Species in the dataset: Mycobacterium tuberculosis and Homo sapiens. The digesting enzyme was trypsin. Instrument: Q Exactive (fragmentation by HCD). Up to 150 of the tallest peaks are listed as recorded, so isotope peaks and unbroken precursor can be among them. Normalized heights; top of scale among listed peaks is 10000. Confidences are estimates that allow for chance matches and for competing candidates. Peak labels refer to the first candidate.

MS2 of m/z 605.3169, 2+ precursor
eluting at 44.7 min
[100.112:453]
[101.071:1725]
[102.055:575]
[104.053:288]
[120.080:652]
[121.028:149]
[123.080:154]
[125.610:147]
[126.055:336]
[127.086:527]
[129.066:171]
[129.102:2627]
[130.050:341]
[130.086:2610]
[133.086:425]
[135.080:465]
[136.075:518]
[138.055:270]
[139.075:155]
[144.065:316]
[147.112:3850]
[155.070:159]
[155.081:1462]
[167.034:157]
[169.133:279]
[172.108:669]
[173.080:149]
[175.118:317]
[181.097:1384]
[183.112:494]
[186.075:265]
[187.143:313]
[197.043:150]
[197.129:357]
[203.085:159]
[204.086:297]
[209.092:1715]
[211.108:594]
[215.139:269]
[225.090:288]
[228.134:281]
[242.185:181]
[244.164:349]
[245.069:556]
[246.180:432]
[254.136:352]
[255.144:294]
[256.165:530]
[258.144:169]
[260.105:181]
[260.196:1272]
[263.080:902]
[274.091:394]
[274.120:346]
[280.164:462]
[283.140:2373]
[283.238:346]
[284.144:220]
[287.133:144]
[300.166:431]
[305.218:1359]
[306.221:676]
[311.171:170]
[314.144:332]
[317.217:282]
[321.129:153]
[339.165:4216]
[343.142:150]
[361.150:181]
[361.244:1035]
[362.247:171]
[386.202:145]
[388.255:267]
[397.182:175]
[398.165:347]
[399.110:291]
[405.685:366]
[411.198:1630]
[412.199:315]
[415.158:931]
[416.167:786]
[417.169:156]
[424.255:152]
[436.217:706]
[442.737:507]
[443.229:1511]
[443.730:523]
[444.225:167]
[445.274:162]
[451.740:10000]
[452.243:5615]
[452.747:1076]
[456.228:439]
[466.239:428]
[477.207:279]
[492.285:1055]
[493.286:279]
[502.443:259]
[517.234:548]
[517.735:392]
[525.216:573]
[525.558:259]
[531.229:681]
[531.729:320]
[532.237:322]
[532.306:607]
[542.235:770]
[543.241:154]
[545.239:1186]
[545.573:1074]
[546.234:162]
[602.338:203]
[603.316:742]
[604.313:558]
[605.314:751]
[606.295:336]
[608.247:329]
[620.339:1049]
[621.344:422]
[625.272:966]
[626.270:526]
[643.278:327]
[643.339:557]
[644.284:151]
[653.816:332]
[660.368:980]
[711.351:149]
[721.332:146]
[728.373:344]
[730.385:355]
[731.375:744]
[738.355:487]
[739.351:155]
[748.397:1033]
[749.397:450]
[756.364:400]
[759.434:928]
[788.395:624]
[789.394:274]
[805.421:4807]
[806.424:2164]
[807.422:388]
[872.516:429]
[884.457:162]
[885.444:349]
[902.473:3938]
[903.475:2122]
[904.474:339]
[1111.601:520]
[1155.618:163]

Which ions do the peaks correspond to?
147.112 -> y1 +K; 260.196 -> y2 +L; 361.244 -> y3 +T; 492.285 -> y4 +M; 620.339 -> y5 +Q; 748.397 -> y6 +Q; 805.421 -> y7 +G; 902.473 -> y8 +P; 451.740 -> y8^2; 209.092 -> b2 +[Gln->pyro-Glu]-QP; 129.102 -> y1-H2O; 130.086 -> y1-NH3; 242.185 -> y2-H2O; 602.338 -> y5-H2O; 603.316 -> y5-NH3; 730.385 -> y6-H2O; 731.375 -> y6-NH3; 788.395 -> y7-NH3; 884.457 -> y8-H2O; 885.444 -> y8-NH3; 442.737 -> y8-H2O^2; 443.229 -> y8-NH3^2; 444.225 -> b5-H2O; 181.097 -> a2; 280.164 -> a3; 605.314 -> p^2; 127.086 -> internal PG-CO; 155.081 -> internal PG; 169.133 -> internal PV-CO; 187.143 -> internal TL-CO; 197.129 -> internal PV; 215.139 -> internal TL; 260.105 -> internal QM; 283.140 -> internal PGQ; 314.144 -> internal GQQ; 343.142 -> internal QMT-H2O; 361.150 -> internal QMT; 411.198 -> internal PGQQ; 542.235 -> internal PGQQM; 101.071 -> imm Q; 104.053 -> imm M; 284.144 -> internal PGQ M+1; 362.247 -> y3 M+1; 412.199 -> internal PGQQ M+1; 443.730 -> y8-NH3^2 M+1; 452.243 -> y8^2 M+1; 452.747 -> y8^2 M+2; 493.286 -> y4 M+1; 543.241 -> internal PGQQM M+1; 621.344 -> y5 M+1; 749.397 -> y6 M+1; 789.394 -> y7-NH3 M+1; 806.424 -> y7 M+1; 807.422 -> y7 M+2; 903.475 -> y8 M+1; 904.474 -> y8 M+2

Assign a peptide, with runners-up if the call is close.
[Gln->pyro-Glu]-QPVPGQQMTLK (prob. 99%)

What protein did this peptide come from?
Complement C3 (C3, P01024, Homo sapiens), residues 574 to 584.

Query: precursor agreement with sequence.
Taking 605.3184 as the calculated m/z, the error equals -2.6 ppm.

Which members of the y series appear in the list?
y1, y2, y3, y4, y5, y6, y7 and y8.